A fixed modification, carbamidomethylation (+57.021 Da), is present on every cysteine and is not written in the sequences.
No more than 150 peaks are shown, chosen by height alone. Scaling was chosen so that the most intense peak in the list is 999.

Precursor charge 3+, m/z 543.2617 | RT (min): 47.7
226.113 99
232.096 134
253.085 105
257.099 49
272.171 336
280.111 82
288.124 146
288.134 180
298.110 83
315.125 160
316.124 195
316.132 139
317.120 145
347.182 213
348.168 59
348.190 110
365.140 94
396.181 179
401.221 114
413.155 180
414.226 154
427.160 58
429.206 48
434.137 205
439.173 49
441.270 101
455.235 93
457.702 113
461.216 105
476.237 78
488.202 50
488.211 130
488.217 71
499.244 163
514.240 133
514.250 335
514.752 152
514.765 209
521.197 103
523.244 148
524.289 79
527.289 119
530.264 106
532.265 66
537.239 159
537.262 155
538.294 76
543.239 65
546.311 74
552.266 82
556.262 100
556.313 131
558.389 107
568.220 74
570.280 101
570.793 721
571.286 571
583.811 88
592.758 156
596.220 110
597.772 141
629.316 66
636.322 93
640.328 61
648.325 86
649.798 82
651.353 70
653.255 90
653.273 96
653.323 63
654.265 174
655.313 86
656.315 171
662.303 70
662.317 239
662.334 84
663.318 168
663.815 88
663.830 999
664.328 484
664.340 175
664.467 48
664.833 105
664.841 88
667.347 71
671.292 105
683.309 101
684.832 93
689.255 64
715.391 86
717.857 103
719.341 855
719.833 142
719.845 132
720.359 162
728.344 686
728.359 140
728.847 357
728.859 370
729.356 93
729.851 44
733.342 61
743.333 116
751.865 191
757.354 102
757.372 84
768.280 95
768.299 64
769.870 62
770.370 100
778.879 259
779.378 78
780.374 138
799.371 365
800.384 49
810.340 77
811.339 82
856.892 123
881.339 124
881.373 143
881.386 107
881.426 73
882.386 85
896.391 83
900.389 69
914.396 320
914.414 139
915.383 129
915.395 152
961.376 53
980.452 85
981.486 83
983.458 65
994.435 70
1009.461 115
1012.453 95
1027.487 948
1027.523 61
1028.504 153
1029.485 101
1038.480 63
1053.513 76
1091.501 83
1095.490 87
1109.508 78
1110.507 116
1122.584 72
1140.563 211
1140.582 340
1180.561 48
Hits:
* ATEWILDHWEEAK [almost certain, 99%]
Chemical formula: C75H106N18O23; Calculated mass: 1626.7678 Da; Mass error: -2.8 ppm; Bonds covered: 9 of 12; Protein's organism: Candidatus Lokiarchaeum
Interpreted peaks: int. DHW = 439.173; y(7)++ = 457.702; y(4) = 476.237; b(4) = 488.211; y(8)++ = 514.250; y(8)++ isotope = 514.752; int. TEWI = 530.264; precursor-H2O+++ = 537.262; y(9)++ = 570.793; y(10)-NH3++ = 655.313; y(5) = 662.317; y(5) isotope = 663.318; y(10)++ = 663.830; y(10)++ isotope = 664.328; y(10)++ 2nd isotope = 664.833; y(11)-H2O++ = 719.341; y(11)-NH3++ = 719.833; y(11)-H2O++ isotope = 719.845; y(11)++ = 728.344; y(11)++ isotope = 728.847; y(12)-H2O++ = 769.870; y(12)-NH3++ = 770.370; y(12)++ = 778.879; y(12)++ isotope = 779.378; y(6) = 799.371; y(7)-H2O = 896.391; y(7) = 914.396; y(7) isotope = 915.395; y(8)-H2O = 1009.461; y(8) = 1027.487; y(9) = 1140.563

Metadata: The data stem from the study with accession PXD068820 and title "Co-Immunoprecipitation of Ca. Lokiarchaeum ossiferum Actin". Origin (species): Candidatus Lokiarchaeum ossiferum. The peptides result from digestion with trypsin. Note that the instrument was timsTOF HT.